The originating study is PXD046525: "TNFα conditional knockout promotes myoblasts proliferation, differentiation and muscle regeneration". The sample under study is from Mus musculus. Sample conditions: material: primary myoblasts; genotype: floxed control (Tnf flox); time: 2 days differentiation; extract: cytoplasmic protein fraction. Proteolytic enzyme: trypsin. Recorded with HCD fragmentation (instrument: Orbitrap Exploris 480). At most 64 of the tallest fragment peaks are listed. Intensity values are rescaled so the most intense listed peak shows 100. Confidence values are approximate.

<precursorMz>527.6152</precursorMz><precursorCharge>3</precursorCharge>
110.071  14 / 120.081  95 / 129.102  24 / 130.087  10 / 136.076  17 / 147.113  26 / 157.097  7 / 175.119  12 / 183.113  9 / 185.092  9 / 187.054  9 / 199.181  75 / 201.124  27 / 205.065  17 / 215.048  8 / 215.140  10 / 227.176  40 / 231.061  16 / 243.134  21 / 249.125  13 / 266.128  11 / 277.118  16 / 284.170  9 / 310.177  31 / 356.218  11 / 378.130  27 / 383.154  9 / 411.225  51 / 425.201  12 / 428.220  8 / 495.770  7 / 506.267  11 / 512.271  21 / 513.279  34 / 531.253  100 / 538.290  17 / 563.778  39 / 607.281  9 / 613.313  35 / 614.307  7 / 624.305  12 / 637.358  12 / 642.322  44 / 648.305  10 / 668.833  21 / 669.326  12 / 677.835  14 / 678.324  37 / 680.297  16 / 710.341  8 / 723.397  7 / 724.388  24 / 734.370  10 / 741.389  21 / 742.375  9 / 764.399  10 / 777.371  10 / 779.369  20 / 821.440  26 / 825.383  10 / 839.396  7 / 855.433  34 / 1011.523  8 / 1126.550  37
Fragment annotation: 147.113 -> y1 +K, 284.170 -> y2 +H, 513.279 -> y5 +GAT, 642.322 -> y6 +E, 741.389 -> y7 +V, 855.433 -> y8 +N, 428.220 -> y8(2+), 1011.523 -> y10 +GV, 506.267 -> y10(2+), 1126.550 -> y11 +N[Deamidated], 563.778 -> y11(2+), 613.313 -> y12(2+) +V, 677.835 -> y13(2+) +E, 734.370 -> y14(2+) +L, 227.176 -> b2 +IL, 356.218 -> b3 +E, 129.102 -> y1-H2O, 130.087 -> y1-NH3, 624.305 -> y6-H2O, 668.833 -> y13-H2O(2+), 669.326 -> y13-NH3(2+), 199.181 -> a2, 110.071 -> imm(H)
Leading candidate: ILEVN[Deamidated]GVNVEGATHK
Estimated probability: 99%
Molecular formula: C68H113N19O24
Theoretical neutral mass: 1579.8206 Da
Precursor mass error: +2.0 ppm
Intensity explained: 41%
Species: Mus musculus
Precursor neutral mass: 1579.824 Da
Order not fixed by the main ion series: G6-V7, G11-T13